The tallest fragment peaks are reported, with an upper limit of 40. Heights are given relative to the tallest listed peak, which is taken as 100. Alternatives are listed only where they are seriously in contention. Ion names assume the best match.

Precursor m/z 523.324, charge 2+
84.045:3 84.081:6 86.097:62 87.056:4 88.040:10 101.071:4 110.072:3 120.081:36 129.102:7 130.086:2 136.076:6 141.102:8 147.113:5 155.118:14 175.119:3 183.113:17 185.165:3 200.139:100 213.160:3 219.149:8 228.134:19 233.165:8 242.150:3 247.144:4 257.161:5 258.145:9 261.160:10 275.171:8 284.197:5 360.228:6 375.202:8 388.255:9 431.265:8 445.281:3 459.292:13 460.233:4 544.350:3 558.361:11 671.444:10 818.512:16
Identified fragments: [(147.11, "y1+"), (275.17, "y2+"), (388.26, "y3+"), (459.29, "y4+"), (558.36, "y5+"), (671.44, "y6+"), (818.51, "y7+"), (228.13, "b2+"), (375.20, "b3+"), (129.10, "y1-H2O+"), (130.09, "y1-NH3+"), (257.16, "y2-H2O+"), (258.15, "y2-NH3+"), (87.06, "a1+"), (200.14, "a2+"), (185.17, "int. LV-CO"), (213.16, "int. LV"), (233.17, "int. IF-CO"), (242.15, "int. LQ"), (261.16, "int. IF"), (284.20, "int. LVA"), (360.23, "int. FLV"), (431.27, "int. FLVA"), (84.05, "imm Q-NH3"), (84.08, "imm K-NH3"), (86.10, "imm L/I"), (101.07, "imm Q"), (120.08, "imm F")]
Proposed sequence: NIFLVALQK (confident, 99%)
Modified residues: none; Formula: C50H84N12O12; Intensity explained: 82%; Bond coverage: 7 of 8; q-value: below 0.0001; Source protein: Signal peptidase complex subunit 2 (A0A8P4KD17); Residues: 132-140; Neutral mass: 1044.633 Da; Order not shown by the fragments: N1-I2

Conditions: Sample organism: Dicentrarchus labrax. The sample: material: liver; time: 85 days of feeding. Cleavage enzyme: trypsin. The instrument used was Q Exactive.